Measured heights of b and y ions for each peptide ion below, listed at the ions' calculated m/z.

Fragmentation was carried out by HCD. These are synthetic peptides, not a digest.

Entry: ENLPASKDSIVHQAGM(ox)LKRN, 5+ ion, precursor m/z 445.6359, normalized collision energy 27
[933.49, 7] y8
[805.43, 13] y7
[742.89, 33] y13++
[734.40, 17] y6
[685.37, 10] y12++
[641.86, 7] y11++
[623.33, 70] y17+++
[590.98, 97] y16+++
[585.31, 67] y10++
[567.30, 80] y15+++
[538.29, 27] y14+++
[535.78, 100] y9++
[530.34, 10] y4
[495.59, 47] y13+++
[467.25, 57] y8++
[457.25, 37] y12+++
[428.24, 13] y11+++
[417.26, 7] y3
[403.22, 23] y7++
[390.55, 20] y10+++
[367.70, 10] y6++
[357.52, 60] y9+++
[289.16, 10] y2
[244.09, 17] b2
[133.06, 27] y1

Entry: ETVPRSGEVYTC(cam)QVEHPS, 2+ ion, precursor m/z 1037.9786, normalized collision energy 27
[1735.80, 18] b15
[1606.75, 5] b14
[1219.60, 7] b11
[1118.55, 4] b10
[985.46, 5] b17++
[973.46, 7] y17++
[957.41, 3] y8
[955.48, 4] b9
[936.93, 100] b16++
[922.93, 31] y16++
[873.40, 7] y15++
[868.40, 5] b15++
[856.42, 2] b8
[803.88, 4] b14++
[754.35, 5] b13++
[469.20, 6] y4
[340.16, 19] y3
[231.10, 2] b2
[203.10, 20] y2

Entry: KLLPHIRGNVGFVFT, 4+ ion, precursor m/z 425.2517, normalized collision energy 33
[1332.79, 2] b12
[1185.72, 5] b11
[716.43, 7] b13++
[666.90, 65] b12++
[593.36, 100] b11++
[589.38, 3] b5
[564.85, 5] b10++
[515.32, 15] b9++
[416.23, 13] y11+++
[395.91, 14] b11+++
[376.90, 6] b10+++
[355.27, 19] b3
[343.88, 1] b9+++
[267.13, 12] y2
[242.19, 5] b2
[197.13, 1] b5+++
[120.07, 95] y1

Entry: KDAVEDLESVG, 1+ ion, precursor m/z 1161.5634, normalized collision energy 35
[1086.53, 22] b10
[987.46, 33] b9
[900.43, 51] b8
[771.39, 54] b7
[658.30, 100] b6
[543.28, 70] b5
[414.23, 50] b4
[391.18, 2] y4
[315.17, 32] b3
[262.14, 2] y3
[244.13, 62] b2
[175.11, 2] y2

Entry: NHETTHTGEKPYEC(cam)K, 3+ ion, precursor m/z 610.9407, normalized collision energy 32
[1111.51, 14] y9
[1010.46, 30] y8
[824.40, 13] y6
[790.36, 65] y13++
[725.84, 28] y12++
[696.30, 100] y5
[675.31, 12] y11++
[624.79, 22] y10++
[599.25, 55] y4
[556.26, 24] y9++
[504.21, 8] b9++
[381.15, 12] b3
[360.66, 11] b6++
[307.14, 62] y2
[252.11, 99] b2
[147.11, 50] y1

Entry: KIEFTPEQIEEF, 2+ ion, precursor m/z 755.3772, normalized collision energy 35
[1344.67, 1] b11
[1215.63, 5] b10
[1086.58, 8] b9
[973.50, 28] b8
[891.41, 4] y7
[845.44, 15] b7
[665.31, 1] y5
[619.34, 40] b5
[543.80, 3] b9++
[518.30, 12] b4
[487.25, 5] b8++
[424.17, 3] y3
[423.22, 11] b7++
[371.23, 9] b3
[358.70, 2] b6++
[295.13, 9] y2
[242.19, 6] b2
[166.09, 100] y1

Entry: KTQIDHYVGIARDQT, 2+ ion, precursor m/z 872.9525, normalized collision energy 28
[1387.70, 14] y12
[1274.61, 43] y11
[1226.65, 6] b11
[1159.59, 100] y10
[1155.62, 16] b10
[1022.53, 61] y9
[985.51, 28] b8
[886.44, 31] b7
[859.46, 76] y8
[813.42, 66] b14++
[808.90, 85] y14++
[760.39, 74] y7
[758.38, 46] y13++
[749.39, 79] b13++
[723.38, 37] b6
[703.37, 14] y6
[691.88, 16] b12++
[637.81, 5] y11++
[590.29, 36] y5
[586.32, 86] b5
[580.30, 7] y10++
[519.25, 14] y4
[471.29, 20] b4
[358.21, 15] b3
[248.12, 4] y2
[230.15, 8] b2
[120.07, 3] y1

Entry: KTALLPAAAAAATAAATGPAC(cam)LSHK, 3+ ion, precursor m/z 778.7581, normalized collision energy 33
[1355.67, 21] y14
[1284.64, 34] y13
[1183.59, 38] y12
[1112.55, 79] y11
[1050.63, 28] b12
[1041.51, 79] y10
[979.59, 30] b11
[970.48, 96] y9
[908.56, 60] b10
[869.43, 100] y8
[837.52, 62] b9
[812.41, 89] y7
[766.48, 36] b8
[715.36, 19] y6
[678.34, 17] y14++
[644.32, 38] y5
[576.34, 17] b13++
[527.36, 85] b5
[525.82, 19] b12++
[490.30, 53] b11++
[485.74, 13] y9++
[484.29, 17] y4
[454.78, 81] b10++
[435.22, 21] y8++
[419.26, 64] b9++
[414.27, 34] b4
[406.71, 15] y7++
[383.74, 28] b8++
[371.20, 28] y3
[284.17, 23] y2
[147.11, 49] y1

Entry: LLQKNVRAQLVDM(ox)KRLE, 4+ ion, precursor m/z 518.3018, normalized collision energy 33
[1019.56, 3] y8
[922.51, 3] y15++
[906.47, 7] y7
[858.48, 25] y14++
[827.48, 4] b14++
[807.40, 29] y6
[794.44, 30] y13++
[763.43, 4] b13++
[737.41, 5] y12++
[692.38, 8] y5
[689.91, 51] b12++
[687.88, 5] y11++
[653.04, 51] y16+++
[615.34, 45] y15+++
[597.37, 3] b5
[582.86, 29] b10++
[572.66, 51] y14+++
[551.99, 8] b14+++
[545.34, 19] y4
[529.96, 12] y13+++
[526.32, 41] b9++
[453.74, 4] y7++
[417.25, 18] y3
[404.21, 7] y6++
[355.23, 7] b3
[351.22, 3] b9+++
[346.69, 100] y5++
[273.17, 4] y4++
[261.14, 4] y2
[227.18, 29] b2
[148.06, 14] y1

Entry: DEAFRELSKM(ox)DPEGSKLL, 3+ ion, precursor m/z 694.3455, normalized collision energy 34
[1338.60, 15] b11
[1223.57, 6] b10
[1076.54, 77] b9
[948.44, 64] b8
[918.93, 36] b16++
[861.41, 70] b7
[858.46, 10] y8
[854.88, 22] b15++
[811.36, 11] b14++
[782.85, 9] b13++
[748.33, 41] b6
[743.43, 84] y7
[669.80, 61] b11++
[667.36, 10] y12++
[646.38, 6] y6
[619.28, 19] b5
[538.77, 5] b9++
[517.33, 14] y5
[460.31, 6] y4
[373.28, 18] y3
[372.22, 37] y7++
[316.11, 36] b3
[245.19, 61] y2
[245.08, 100] b2
[132.10, 37] y1

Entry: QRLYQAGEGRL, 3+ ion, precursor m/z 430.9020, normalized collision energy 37
[689.37, 33] b5
[602.33, 71] y6
[561.31, 75] b4
[531.29, 100] y5
[474.27, 24] y4
[409.22, 7] b7++
[398.25, 37] b3
[345.22, 62] y3
[285.17, 30] b2
[143.09, 6] b2++
[132.10, 69] y1

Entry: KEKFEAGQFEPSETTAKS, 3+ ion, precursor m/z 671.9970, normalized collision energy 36
[1194.58, 7] b10
[1096.52, 9] y10
[1065.54, 9] b9
[949.45, 10] y9
[918.47, 29] b8
[820.40, 100] y8
[790.41, 14] b7
[754.36, 3] b13++
[733.39, 16] b6
[723.35, 24] y7
[662.35, 16] b5
[636.32, 14] y6
[597.79, 5] b10++
[533.31, 5] b4
[507.28, 21] y5
[459.74, 12] b8++
[410.71, 52] y8++
[406.23, 12] y4
[395.71, 9] b7++
[386.24, 7] b3
[367.20, 5] b6++
[305.18, 9] y3
[258.14, 7] b2
[234.14, 28] y2
[106.05, 7] y1

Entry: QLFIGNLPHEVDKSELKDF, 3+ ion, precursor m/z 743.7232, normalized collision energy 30
[1443.71, 19] y12
[1209.60, 10] y10
[1080.56, 12] y9
[1051.05, 9] y18++
[994.51, 63] y17++
[981.49, 10] y8
[920.98, 42] y16++
[910.98, 6] b16++
[866.46, 11] y7
[864.43, 100] y15++
[854.44, 14] b15++
[835.92, 12] y14++
[778.90, 19] y13++
[722.36, 62] y12++
[673.83, 14] y11++
[605.30, 5] y10++
[522.29, 15] y4
[409.21, 28] y3
[389.22, 29] b3
[281.11, 13] y2
[242.15, 38] b2
[166.09, 59] y1

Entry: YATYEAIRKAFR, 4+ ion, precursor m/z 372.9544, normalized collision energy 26
[627.85, 27] y10++
[577.33, 99] y9++
[521.32, 2] y4
[495.80, 100] y8++
[442.58, 8] y11+++
[431.27, 66] y7++
[418.90, 17] y10+++
[395.76, 16] y6++
[393.22, 2] y3
[385.22, 12] y9+++
[339.21, 4] y5++
[336.16, 6] b3
[322.19, 2] y2
[287.85, 5] y7+++
[235.11, 11] b2
[175.12, 6] y1